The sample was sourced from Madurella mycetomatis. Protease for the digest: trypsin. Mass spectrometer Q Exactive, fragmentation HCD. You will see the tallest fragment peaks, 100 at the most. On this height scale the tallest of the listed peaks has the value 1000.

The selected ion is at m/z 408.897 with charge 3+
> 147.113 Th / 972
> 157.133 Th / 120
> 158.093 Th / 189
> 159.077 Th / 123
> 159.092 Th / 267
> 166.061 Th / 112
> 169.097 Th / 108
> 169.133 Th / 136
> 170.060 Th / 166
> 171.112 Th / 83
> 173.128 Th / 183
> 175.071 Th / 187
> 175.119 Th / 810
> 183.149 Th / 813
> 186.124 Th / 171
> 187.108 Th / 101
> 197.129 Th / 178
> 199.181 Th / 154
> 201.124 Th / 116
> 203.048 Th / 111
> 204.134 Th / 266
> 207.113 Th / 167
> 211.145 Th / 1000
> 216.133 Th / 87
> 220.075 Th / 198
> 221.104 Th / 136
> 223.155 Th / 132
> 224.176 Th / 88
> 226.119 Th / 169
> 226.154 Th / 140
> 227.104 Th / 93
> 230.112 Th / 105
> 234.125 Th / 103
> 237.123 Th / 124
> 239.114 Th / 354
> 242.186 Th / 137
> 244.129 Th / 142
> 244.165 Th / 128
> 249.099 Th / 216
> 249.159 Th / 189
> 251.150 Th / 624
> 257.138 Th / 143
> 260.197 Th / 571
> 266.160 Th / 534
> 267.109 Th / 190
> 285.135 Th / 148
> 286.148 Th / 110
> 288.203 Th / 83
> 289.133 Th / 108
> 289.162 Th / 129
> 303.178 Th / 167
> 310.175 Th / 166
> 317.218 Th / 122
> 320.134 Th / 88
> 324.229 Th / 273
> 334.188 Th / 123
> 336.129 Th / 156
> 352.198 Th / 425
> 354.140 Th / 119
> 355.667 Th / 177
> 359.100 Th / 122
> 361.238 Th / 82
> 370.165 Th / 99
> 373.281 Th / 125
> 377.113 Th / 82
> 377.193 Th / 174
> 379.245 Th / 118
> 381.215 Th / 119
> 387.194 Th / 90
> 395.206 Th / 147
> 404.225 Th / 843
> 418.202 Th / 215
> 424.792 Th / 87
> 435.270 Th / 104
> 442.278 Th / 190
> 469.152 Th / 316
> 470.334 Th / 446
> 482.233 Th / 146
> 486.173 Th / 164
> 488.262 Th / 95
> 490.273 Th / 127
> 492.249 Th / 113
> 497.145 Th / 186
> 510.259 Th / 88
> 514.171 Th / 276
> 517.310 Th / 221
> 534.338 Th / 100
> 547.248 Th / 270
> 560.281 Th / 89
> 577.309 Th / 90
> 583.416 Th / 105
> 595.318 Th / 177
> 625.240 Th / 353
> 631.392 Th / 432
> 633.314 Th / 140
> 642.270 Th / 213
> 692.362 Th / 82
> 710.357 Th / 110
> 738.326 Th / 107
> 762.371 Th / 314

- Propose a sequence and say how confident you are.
  C(cam)SEHKIPLIK, 99%

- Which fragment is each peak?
  147.113 y1, 220.075 a2, 242.186 y2-H2O, 260.197 y2, 359.100 b3-H2O, 373.281 y3, 377.113 b3, 424.792 y7++, 470.334 y4, 486.173 a4, 514.171 b4, 583.416 y5, 625.240 b5-NH3, 642.270 b5, 738.326 b6-NH3

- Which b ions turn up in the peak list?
  b3, b4 and b5.

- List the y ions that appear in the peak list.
  y1, y2, y3, y4, y5 and y7.

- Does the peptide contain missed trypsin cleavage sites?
  1, C-terminal to K5.

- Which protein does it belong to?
  40S ribosomal protein S12 (MMYC01_208485, A0A175VQW5), residues 84 to 93.